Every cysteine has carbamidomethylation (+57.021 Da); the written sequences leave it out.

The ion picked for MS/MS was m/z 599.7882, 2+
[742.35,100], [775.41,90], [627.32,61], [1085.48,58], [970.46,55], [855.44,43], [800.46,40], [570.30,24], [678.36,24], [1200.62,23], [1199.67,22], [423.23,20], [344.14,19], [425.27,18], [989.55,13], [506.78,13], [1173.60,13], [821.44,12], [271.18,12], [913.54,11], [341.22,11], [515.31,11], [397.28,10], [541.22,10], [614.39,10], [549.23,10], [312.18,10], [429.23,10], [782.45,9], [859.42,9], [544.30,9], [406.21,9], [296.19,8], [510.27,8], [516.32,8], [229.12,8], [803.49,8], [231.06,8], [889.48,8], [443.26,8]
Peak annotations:
mz,ion
423.23,y3 +FTR
570.30,y4 +F
627.32,y5 +G
742.35,y6 +D
855.44,y7 +I
970.46,y8 +D
1085.48,y9 +N(deam)
229.12,b2 +LN(deam)
344.14,b3 +D
406.21,y3-NH3
Peptide matches:
  LN(deam)DIDGFFTR	0.99
Modified residues: deamidation on N2; Molecular formula: C54H79N13O18; Theoretical neutral mass: 1197.5666 Da; Precursor error: -4.0 ppm; Explained intensity: 47%; Bond coverage: 7 of 9; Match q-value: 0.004; From protein: Sulfhydryl oxidase 1 (Qsox1, Q8BND5); Location: 176-185; Species: Mus musculus; Measured neutral mass: 1197.562 Da; Stretches of unproven order: F8-R10

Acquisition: In terms of species, the sample is from Mus musculus. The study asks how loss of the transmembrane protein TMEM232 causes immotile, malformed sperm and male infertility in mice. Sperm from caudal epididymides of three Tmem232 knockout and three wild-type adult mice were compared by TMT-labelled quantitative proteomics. The sample: material: sperm from caudal epididymis; time: 8 weeks old; multiplexed genotypes: Tmem232 knockout and wild type. Enzyme used for proteolysis: trypsin. Measured on timsTOF Pro. Peaks come from MaxQuant's processed lists, in which most multiply charged fragments are given as 1+.